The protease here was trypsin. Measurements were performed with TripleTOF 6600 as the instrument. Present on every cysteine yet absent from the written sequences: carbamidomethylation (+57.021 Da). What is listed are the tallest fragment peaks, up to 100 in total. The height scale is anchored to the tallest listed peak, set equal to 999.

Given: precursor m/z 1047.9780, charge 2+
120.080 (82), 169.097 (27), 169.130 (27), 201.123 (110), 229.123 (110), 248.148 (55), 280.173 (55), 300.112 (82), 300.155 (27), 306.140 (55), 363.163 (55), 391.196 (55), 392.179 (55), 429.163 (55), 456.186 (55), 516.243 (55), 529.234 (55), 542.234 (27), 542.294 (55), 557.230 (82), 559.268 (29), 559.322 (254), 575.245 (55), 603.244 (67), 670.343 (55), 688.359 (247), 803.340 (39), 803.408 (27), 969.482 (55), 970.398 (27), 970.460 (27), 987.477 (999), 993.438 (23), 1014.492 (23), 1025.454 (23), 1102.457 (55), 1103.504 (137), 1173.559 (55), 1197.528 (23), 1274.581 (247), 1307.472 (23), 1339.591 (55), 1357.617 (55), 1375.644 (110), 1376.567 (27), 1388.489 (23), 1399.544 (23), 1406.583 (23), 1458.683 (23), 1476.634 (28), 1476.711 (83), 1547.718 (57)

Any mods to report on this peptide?
No modifications to list.

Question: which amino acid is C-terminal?
Arginine (R)

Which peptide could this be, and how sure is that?
VEFGDATTTADPSDEPSISR 99%

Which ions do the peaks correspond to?
- y9, 987.477
- y5, 559.322
- y6, 688.359
- y12, 1274.581
- a2, 201.123
- b2, 229.123
- y13, 1375.644
- y14, 1476.711
- immonium F, 120.080
- y15, 1547.718
- int(PSDE), 429.163
- y5-NH3, 542.294
- y6-H2O, 670.343
- y9-H2O, 969.482
- y11, 1173.559
- y13-H2O, 1357.617
- y9-NH3, 970.460
- b10, 993.438
- y14-H2O, 1458.683

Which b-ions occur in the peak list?
b2 and b10.